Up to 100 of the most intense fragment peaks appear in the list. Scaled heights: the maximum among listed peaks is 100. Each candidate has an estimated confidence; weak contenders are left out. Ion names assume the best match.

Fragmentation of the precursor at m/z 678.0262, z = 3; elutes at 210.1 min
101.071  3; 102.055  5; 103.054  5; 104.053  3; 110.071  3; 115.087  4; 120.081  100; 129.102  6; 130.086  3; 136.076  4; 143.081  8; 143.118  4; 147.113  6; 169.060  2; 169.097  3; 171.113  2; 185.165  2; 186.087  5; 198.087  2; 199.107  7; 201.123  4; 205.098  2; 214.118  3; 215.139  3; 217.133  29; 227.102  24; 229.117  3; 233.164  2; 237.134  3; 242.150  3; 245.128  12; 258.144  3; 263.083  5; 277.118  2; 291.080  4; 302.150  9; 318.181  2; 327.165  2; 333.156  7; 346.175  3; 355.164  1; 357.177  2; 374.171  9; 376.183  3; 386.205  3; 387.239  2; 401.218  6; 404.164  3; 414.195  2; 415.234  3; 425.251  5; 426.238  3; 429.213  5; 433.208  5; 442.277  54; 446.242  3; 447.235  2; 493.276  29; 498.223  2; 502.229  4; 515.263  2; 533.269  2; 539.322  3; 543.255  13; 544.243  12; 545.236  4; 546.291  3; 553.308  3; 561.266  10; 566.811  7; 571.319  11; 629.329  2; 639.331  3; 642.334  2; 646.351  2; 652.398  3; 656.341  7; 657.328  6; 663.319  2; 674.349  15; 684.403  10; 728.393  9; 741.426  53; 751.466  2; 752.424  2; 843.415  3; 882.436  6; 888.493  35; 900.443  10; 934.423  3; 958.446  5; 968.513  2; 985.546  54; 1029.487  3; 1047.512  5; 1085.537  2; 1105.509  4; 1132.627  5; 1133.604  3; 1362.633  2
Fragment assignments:
101.071,a1
102.055,imm. E
120.081,imm. F
169.060,b2-NH3
171.113,y2-H2O
186.087,b2
199.107,internal-PE-CO
201.123,internal-ID-CO
205.098,internal-GF
217.133,internal-FP-CO
227.102,internal-PE
229.117,internal-ID
245.128,internal-FP
277.118,internal-EF
302.150,internal-PFG
318.181,internal-GFI
333.156,b3
374.171,internal-PEF
415.234,internal-PFGL
425.251,y4-NH3
429.213,b4-NH3
433.208,internal-GFID
442.277,y4
446.242,b4
493.276,y9²⁺
533.269,a5
543.255,b5-H2O
544.243,b5-NH3
553.308,y5-H2O
561.266,b5
566.811,y10²⁺
571.319,y5
646.351,a6
656.341,b6-H2O
657.328,b6-NH3
674.349,b6
684.403,y6
741.426,y7
882.436,b8-H2O
888.493,y8
900.443,b8
968.513,y9-NH3
985.546,y9
1047.512,b9
Leading candidate: QGFIDLPEFPFGLEPRVA
Match probability: 0.99
Modifications: none
Chemical formula: C97H142N22O26
Error: +5.0 ppm
Bonds covered: 12 of 17
Protein's organism: Homo sapiens
Residues the ladder does not order: Q1-G2, P7-E8, P15-A18

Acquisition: Sample source (organism): Homo sapiens. Sample conditions: method: Q Exactive, LC-MS/MS. The peptide ions were fragmented by HCD.